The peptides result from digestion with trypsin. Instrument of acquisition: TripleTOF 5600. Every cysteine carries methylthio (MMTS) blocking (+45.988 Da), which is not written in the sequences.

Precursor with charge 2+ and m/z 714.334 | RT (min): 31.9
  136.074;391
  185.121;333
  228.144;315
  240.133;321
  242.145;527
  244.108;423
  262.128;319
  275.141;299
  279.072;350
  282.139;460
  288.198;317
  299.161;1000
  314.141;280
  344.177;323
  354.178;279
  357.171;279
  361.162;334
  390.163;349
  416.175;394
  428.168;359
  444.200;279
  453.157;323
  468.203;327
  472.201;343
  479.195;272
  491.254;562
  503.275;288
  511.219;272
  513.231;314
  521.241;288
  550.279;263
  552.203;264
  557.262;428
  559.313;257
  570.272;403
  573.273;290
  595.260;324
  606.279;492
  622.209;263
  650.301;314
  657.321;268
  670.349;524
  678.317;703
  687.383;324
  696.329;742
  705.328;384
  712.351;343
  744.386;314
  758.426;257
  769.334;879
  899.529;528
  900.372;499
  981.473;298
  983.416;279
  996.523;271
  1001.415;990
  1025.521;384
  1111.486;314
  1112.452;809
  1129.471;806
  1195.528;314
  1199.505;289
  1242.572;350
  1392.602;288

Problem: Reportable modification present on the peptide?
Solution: No, none to report.

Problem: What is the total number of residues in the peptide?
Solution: 12 amino acid residues.

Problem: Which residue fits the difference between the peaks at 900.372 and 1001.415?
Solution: The gap is 101.043, which matches threonine (T), residue mass 101.048.

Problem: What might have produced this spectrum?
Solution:
* NALQTMYDTQDK (prob. 90%)

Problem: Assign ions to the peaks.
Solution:
mz,ion
491.254,y4+
606.279,y5+
769.334,y6+
900.372,y7+
1001.415,y8+
1129.471,y9+
1242.572,y10+
983.416,y8-H2O+
1111.486,y9-H2O+
1112.452,y9-NH3+
705.328,prec-H2O++
136.074,imm(Y)

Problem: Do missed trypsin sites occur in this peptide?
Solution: None were missed.

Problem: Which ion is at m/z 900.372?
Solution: The ion y7+ gives the peak at m/z 900.372; it corresponds to the last 7 residues (MYDTQDK), charge 1+.